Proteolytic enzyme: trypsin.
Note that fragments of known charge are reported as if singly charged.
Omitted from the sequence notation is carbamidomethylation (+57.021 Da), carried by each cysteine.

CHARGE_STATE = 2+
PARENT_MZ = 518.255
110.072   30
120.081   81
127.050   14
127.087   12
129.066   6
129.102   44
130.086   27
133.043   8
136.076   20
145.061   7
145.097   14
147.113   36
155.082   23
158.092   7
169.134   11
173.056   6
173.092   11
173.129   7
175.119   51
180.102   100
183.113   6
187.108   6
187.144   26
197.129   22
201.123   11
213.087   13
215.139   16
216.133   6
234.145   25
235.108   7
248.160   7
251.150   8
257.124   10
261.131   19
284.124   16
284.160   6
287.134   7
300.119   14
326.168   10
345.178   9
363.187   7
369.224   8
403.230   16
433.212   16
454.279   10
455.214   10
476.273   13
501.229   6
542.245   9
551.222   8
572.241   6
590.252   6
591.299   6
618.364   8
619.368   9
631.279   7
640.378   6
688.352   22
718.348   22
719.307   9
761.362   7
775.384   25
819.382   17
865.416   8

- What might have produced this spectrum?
    LM(+15.99)SPDLESK 99%

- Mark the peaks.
  147.11 y_1
234.15 y_2
363.19 y_3
476.27 y_4
591.30 y_5
688.35 y_6
775.38 y_7
129.10 y_1-H2O
130.09 y_1-NH3
216.13 y_2-H2O
345.18 y_3-H2O
197.13 b_2-CH4SO
284.16 b_3-CH4SO

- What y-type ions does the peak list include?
  y1, y2, y3, y4, y5, y6 and y7.

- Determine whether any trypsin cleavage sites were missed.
  Missed cleavages: none.

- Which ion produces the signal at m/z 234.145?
  At m/z 234.145 the ion is y_2, which denotes the last 2 residues (SK), charge 1+.